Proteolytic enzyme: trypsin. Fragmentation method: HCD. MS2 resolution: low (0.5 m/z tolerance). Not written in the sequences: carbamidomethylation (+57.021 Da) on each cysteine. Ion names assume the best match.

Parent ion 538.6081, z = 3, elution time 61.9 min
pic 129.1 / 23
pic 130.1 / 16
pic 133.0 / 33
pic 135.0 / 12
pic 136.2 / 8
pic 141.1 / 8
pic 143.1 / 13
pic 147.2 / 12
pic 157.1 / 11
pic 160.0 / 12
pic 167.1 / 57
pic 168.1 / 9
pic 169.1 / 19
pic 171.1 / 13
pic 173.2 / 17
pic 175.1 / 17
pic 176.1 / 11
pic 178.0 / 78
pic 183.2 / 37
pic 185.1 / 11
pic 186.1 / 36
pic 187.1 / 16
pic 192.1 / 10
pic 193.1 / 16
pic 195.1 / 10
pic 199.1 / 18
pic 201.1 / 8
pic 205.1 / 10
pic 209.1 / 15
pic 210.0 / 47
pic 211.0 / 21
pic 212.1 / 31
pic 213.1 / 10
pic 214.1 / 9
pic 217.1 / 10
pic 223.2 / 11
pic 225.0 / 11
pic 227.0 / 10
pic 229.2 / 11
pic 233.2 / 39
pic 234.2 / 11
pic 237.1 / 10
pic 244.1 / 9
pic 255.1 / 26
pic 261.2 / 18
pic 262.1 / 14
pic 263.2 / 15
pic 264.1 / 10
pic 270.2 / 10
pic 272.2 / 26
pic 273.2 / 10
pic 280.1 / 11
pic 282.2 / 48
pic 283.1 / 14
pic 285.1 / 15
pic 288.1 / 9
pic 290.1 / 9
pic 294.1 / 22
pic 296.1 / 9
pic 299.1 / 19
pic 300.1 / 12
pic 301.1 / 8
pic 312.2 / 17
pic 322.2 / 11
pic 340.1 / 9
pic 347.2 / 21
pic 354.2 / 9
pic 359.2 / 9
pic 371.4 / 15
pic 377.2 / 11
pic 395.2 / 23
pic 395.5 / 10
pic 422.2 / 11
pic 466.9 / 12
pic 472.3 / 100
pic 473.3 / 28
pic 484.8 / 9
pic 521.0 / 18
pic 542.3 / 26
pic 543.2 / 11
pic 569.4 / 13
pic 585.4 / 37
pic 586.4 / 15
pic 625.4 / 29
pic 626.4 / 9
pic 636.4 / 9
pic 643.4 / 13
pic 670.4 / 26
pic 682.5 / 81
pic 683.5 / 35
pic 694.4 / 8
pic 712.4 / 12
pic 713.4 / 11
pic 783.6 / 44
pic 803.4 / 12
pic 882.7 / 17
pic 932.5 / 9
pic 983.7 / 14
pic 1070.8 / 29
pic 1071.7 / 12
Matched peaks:
- 175.1: y1+ +R
- 272.2: y2+ +P
- 371.4: y3+ +V
- 186.1: y3++
- 472.3: y4+ +T
- 585.4: y5+ +I
- 682.5: y6+ +P
- 195.1: b2+ +GH
- 282.2: b3+ +S
- 395.2: b4+ +L
- 542.3: b5+ +F
- 643.4: b6+ +T
- 322.2: b6++
- 803.4: b7+ +C
- 932.5: b8+ +E
- 466.9: b8++
- 354.2: y3-NH3+
- 377.2: b4-H2O+
- 625.4: b6-H2O+
- 167.1: a2+
- 473.3: y4+ isotope
- 543.2: b5+ isotope
- 586.4: y5+ isotope
- 626.4: b6-H2O+ isotope
- 683.5: y6+ isotope
Candidates, best first:
1. GHSLFTCEPITVPR - 99%
Mods: only the fixed ones
Molecular formula: C71H112N20O21S
Monoisotopic mass: 1612.8032 Da
Backbone bonds with an ion: 12 of 13
Order not fixed by the main ion series: G1-H2